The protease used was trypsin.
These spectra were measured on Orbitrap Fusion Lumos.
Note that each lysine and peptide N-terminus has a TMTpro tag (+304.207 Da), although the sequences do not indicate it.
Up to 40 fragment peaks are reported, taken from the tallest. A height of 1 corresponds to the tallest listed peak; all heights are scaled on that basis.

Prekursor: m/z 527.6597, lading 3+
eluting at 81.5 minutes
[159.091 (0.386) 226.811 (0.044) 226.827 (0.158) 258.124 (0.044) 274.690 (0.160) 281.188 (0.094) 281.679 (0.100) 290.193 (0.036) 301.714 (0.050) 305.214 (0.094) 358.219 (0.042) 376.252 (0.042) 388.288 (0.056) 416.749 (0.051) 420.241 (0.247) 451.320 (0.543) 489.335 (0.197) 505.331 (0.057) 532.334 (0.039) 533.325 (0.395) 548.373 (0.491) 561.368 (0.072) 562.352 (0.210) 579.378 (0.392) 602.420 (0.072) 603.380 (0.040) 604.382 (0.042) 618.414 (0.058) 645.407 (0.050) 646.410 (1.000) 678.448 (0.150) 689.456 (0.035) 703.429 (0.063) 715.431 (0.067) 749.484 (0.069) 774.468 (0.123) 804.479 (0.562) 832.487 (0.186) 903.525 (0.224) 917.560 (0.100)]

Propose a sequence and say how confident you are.
DILWAVQK
Assignment confidence: very strong, 99%

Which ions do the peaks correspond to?
y1 451.320
y2 579.378
y2++ 290.193
y3 678.448
y4 749.484
b1 420.241
b2 533.325
b3 646.410
b4 832.487
b5 903.525
y2-H2O 561.368
y2-NH3 562.352
y2-NH3++ 281.679
a2 505.331
a3 618.414
int. WA 258.124
immonium W 159.091
tag ion 305.214

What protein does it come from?
tRNA-specific adenosine deaminase (tadA, Q6MR63), residues 290 to 297.

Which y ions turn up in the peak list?
y1, y2, y3 and y4.

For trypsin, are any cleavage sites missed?
Zero.